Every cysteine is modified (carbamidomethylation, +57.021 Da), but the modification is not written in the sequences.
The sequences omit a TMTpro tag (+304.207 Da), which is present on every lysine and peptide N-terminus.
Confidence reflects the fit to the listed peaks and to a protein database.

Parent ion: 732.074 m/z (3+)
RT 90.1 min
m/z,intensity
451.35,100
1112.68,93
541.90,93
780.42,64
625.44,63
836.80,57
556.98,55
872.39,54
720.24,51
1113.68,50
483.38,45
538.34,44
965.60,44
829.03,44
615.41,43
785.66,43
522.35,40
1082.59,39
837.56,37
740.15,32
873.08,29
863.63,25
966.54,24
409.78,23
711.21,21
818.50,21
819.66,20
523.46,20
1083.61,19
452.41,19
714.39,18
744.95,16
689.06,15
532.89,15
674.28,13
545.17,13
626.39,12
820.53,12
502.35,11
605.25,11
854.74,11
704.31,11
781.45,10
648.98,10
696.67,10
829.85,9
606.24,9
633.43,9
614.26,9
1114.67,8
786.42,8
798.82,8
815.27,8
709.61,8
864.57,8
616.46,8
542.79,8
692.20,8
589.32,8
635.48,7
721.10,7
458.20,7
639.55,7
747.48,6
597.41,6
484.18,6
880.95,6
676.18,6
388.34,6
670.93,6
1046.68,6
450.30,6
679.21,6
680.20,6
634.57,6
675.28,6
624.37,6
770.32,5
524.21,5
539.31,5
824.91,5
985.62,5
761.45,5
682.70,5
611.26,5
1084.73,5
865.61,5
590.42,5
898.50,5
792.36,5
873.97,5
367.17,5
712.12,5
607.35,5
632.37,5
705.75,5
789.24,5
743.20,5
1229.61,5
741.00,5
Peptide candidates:
* SIELAFFPSCLSSK (confidence 99%)
Modifications: only the fixed ones
Chemical formula: C88[13C]14H162N18[15N]4O28S
Calculated monoisotopic mass: 2193.2001 Da
Matched intensity: 52%
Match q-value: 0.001
Protein: Tigger transposable element-derived protein 4 (TIGD4, Q8IY51)
Organism: Homo sapiens
Measured neutral mass: 2193.200 Da
Stretches of unproven order: S1-L4, C10-L11
Assigned peaks: 451.35 is y1, 538.34 is y2, 625.44 is y3, 898.50 is y5, 985.62 is y6, 1082.59 is y7, 541.90 is y7^2+, 1229.61 is y8, 615.41 is y8^2+, 689.06 is y9^2+, 747.48 is b4, 818.50 is b5, 965.60 is b6, 1112.68 is b7, 556.98 is b7^2+, 605.25 is b8^2+, 648.98 is b9^2+, 785.66 is b11^2+, 829.03 is b12^2+, 872.39 is b13^2+, 532.89 is y7-H2O^2+, 863.63 is b13-H2O^2+, 452.41 is y1 isotope, 539.31 is y2 isotope, 626.39 is y3 isotope, 966.54 is b6 isotope, 1083.61 is y7 isotope, 1113.68 is b7 isotope

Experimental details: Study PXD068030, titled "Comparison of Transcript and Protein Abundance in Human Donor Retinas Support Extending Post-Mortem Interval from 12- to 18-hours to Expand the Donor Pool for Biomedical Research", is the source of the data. Species of origin: Homo sapiens. Conditions of this sample: material: retina (macular punch inferior to fovea); mixed in multiplex: post-mortem interval 12 h and 18 h, 7 donors; fraction: high pH fraction 34% acetonitrile. The digesting enzyme was trypsin. Which instrument and fragmentation? Orbitrap Eclipse and CID. The fragment scans are low resolution (about ±0.5 m/z).